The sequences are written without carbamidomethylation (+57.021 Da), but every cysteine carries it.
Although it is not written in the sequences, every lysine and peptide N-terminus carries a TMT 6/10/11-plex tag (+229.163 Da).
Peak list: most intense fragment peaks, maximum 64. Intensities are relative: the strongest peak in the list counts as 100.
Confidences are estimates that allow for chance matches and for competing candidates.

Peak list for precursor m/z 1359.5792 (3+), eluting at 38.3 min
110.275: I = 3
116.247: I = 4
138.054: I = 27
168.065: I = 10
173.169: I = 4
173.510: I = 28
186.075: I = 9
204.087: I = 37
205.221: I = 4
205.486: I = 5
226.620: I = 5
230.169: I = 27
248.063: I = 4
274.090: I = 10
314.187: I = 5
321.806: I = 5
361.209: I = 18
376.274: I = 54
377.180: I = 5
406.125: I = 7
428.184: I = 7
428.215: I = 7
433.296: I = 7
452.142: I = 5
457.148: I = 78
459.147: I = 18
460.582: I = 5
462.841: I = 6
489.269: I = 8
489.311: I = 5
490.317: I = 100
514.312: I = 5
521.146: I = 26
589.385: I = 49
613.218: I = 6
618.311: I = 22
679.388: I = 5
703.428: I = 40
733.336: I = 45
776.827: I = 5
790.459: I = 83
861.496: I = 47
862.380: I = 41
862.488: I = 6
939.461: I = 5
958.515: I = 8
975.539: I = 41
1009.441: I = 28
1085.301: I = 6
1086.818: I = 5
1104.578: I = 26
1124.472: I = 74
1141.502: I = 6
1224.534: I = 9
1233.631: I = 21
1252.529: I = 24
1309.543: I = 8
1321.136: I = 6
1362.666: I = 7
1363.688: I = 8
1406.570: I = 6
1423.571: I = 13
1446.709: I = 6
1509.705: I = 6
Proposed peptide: MQEDEFDQGNQEQEDNSNAEM[+15.9949]EEENASNVNK
Estimated confidence: near certain
Alternative assignments: none found
Mods: oxidation on M21 | Theoretical neutral mass: 4075.7173 Da | Error: -0.4 ppm | Share of listed intensity explained: 66% | Bond coverage: 20 of 30 | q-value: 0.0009 | Organism: Homo sapiens | Measured neutral mass: 4075.716 Da
Interpreted peaks: cleaved tag (230.169), b1 (361.209), y1 (376.274), int(EM[+15.9949]E) (406.125), b2 (489.269), y2 (490.317), y3 (589.385), b3 (618.311), y4 (703.428), b4 (733.336), y5 (790.459), y6 (861.496), b5 (862.380), y7-NH3 (958.515), y7 (975.539), b6 (1009.441), y8 (1104.578), b7 (1124.472), a8 (1224.534), y9 (1233.631), b8 (1252.529), b9 (1309.543), y10 (1362.666), b10-NH3 (1406.570), y11 (1509.705)

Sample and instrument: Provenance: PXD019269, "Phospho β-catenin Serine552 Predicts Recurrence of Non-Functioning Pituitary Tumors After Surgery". Origin (species): Homo sapiens. The sample: material: pituitary tumour tissue; clinical group: non-functioning pituitary tumour; extract: TiO2 phosphopeptide enrichment; tmt channels: non-invasive/non-recurrent (126), invasive (127, 129), recurrent (130); fraction: bRPLC fraction 3. Proteins were subjected to digestion with trypsin. Instrument: LTQ Orbitrap; fragmentation: HCD.